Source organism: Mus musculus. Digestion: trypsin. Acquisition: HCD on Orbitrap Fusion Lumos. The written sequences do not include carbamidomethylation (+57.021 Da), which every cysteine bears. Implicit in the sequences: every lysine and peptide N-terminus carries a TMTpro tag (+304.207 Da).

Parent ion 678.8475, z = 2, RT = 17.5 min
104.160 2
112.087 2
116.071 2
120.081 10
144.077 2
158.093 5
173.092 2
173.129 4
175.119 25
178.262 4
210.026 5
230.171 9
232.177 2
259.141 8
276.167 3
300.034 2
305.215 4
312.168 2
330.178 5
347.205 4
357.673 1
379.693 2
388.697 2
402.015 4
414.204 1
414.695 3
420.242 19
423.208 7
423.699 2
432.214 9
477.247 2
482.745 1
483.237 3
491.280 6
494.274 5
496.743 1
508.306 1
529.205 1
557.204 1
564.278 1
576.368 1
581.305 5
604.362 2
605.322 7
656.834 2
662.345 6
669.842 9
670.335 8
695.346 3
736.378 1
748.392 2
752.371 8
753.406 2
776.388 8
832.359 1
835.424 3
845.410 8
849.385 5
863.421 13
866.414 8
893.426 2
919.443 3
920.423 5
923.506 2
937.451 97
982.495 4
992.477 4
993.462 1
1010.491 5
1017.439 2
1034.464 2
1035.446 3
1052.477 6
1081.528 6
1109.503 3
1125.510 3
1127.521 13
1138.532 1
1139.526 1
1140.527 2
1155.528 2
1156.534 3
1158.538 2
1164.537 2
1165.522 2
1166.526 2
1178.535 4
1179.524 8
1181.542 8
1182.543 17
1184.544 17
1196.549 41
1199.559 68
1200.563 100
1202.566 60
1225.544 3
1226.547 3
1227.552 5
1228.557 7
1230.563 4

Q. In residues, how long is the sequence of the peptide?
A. Residues: 10.

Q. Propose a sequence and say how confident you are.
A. DANGNSFATR - 0.99

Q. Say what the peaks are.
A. 175.119 = y1 | 276.167 = y2 | 347.205 = y3 | 494.274 = y4 | 581.305 = y5 | 695.346 = y6 | 752.371 = y7 | 866.414 = y8 | 937.451 = y9 | 420.242 = b1 | 491.280 = b2 | 605.322 = b3 | 662.345 = b4 | 776.388 = b5 | 863.421 = b6 | 1010.491 = b7 | 1081.528 = b8 | 158.093 = y1-17 | 259.141 = y2-17 | 330.178 = y3-17 | 477.247 = y4-17 | 564.278 = y5-17 | 849.385 = y8-17 | 919.443 = y9-18 | 920.423 = y9-17 | 845.410 = b6-18 | 992.477 = b7-18 | 993.462 = b7-17 | 748.392 = a5 | 835.424 = a6 | 982.495 = a7 | 669.842 = precursor-18(2+) | 670.335 = precursor-17(2+) | 112.087 = immonium R-17 | 120.081 = immonium F | 305.215 = cleaved tag

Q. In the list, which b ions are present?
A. b1, b2, b3, b4, b5, b6, b7 and b8.

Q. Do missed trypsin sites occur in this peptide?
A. Zero.

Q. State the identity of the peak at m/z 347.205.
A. The ion at m/z 347.205 is y3, corresponding to the last 3 residues (ATR), charge 1+.